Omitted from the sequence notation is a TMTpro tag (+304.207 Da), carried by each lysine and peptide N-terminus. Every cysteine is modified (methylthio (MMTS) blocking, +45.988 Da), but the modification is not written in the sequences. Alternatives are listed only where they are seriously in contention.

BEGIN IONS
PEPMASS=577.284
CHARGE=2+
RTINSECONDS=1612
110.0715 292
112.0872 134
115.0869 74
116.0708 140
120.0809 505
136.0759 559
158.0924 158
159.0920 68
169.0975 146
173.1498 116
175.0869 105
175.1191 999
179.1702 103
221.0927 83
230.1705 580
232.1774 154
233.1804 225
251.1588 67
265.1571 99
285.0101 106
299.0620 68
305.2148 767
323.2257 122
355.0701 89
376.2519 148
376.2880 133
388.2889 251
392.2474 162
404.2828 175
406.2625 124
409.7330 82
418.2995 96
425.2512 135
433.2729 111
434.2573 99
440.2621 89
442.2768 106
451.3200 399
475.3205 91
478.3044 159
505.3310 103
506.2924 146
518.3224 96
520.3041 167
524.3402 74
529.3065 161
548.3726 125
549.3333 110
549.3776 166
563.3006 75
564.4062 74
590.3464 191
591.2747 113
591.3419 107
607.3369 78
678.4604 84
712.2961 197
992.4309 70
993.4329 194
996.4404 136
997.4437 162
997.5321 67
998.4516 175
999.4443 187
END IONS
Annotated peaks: y1 = 175.1191; y4 = 442.2768; y5 = 591.2747; b1 = 434.2573; b2 = 563.3006; b3 = 712.2961; y1-17 = 158.0924; y4-17 = 425.2512; a1 = 406.2625; Imm-R-17 = 112.0872; tag ion = 305.2148
Best hit: EECPAVR
Est. probability: 0.85
PTMs: only the fixed ones
Chemical formula: C41[13C]7H81N11[15N]2O15S2
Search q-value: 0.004
Protein match: Protein disulfide-isomerase (P4HB, P07237)
Taxon: Homo sapiens

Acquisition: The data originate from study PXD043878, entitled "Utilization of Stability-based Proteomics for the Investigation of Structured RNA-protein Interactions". Sampled organism(s): Homo sapiens. Recorded for this sample: strain: LNCaP; material: nuclear lysate. The protease used was trypsin. Data were collected with HCD fragmentation on Orbitrap Exploris 480.